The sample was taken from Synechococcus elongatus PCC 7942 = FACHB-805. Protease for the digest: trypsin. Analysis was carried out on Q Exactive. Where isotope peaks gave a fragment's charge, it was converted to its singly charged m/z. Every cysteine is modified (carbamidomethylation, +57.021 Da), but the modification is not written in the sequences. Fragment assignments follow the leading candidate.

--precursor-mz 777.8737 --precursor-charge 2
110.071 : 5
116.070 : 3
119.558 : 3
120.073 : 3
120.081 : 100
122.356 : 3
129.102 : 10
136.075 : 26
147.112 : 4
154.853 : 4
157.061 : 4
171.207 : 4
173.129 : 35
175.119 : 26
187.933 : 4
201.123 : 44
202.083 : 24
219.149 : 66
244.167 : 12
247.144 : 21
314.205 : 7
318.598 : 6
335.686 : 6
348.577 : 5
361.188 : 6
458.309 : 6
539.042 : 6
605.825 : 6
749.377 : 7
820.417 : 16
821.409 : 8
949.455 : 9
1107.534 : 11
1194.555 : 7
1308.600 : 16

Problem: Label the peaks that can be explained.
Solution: {"120.081": "immonium F", "175.119": "y_1+", "202.083": "internal NS", "219.149": "a_2+", "247.144": "b_2+", "361.188": "b_3+", "458.309": "y_4+", "749.377": "y_6+", "820.417": "y_7+", "949.455": "y_8+", "1107.534": "y_10+", "1194.555": "y_11+", "1308.600": "y_12+"}

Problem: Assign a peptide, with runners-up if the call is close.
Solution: {"FVNSGTEACMAVLR": "99%"}

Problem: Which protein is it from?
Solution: Glutamate-1-semialdehyde 2,1-aminomutase (hemL, Q31QJ2), residues 119 to 132; it is shared, with other genes numbering 2.

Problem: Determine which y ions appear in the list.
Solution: y1, y4, y6, y7, y8, y10, y11 and y12.